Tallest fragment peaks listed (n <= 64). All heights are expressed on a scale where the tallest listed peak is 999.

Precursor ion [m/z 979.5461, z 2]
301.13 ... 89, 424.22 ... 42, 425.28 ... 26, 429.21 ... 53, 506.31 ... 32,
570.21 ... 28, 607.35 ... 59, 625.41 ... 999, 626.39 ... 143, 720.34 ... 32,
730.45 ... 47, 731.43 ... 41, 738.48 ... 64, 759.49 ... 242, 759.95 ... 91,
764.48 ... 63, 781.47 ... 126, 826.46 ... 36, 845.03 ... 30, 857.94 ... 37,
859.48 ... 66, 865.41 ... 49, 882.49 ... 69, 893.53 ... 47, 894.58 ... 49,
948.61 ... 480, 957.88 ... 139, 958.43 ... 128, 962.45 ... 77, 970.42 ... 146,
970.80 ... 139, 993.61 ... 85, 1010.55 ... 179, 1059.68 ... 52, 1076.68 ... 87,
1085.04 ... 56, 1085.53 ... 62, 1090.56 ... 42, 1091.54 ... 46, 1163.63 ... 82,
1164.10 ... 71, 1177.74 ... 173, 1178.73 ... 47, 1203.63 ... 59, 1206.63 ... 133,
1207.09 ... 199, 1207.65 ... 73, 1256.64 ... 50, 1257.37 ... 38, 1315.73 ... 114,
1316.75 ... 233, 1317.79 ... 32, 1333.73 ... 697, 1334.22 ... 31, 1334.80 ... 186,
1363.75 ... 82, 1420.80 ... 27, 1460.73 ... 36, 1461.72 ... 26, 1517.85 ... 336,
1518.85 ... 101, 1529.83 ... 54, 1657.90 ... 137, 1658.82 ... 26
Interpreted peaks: 301.13 y3; 429.21 y5; 625.41 y7; 738.48 y8; 948.61 y10; 1076.68 y11; 1177.74 y12; 1363.75 y13; 1420.80 y14; 1517.85 y15; 759.49 y15^2; 845.03 y17^2; 894.58 y18^2; 781.47 b8; 882.49 b9; 1010.55 b10; 1333.73 b13; 1529.83 b15; 1657.90 b17; 607.35 y7-H2O; 1059.68 y11-NH3; 424.22 b5-NH3; 764.48 b8-NH3; 865.41 b9-NH3; 993.61 b10-NH3; 1090.56 b11-NH3; 1203.63 b12-NH3; 1315.73 b13-H2O; 1316.75 b13-NH3; 970.42 prec-H2O^2; 626.39 y7 isotope; 1178.73 y12 isotope; 1317.79 b13-NH3 isotope; 1518.85 y15 isotope; 1658.82 b17 isotope
Proposed peptide: GLVGNPGWTQPLIPVGAPGK
ID confidence: very high
Alternative assignments: none found
PTMs: none
Precursor error: -0.5 ppm
Intensity explained: 72%
Cleavages seen: 12 of 19
Residues the ladder does not order: G1-L2, G4-N5, P11-L12, P14-V15, G16-A17, P18-K20

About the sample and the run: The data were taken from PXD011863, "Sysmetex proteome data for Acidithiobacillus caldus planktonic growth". The sample was obtained from Acidithiobacillus caldus. Experimental condition: material: planktonic cells. Enzyme used for proteolysis: trypsin. Instrument = LTQ Orbitrap Elite. Expect fragment mass errors of up to 0.5 m/z.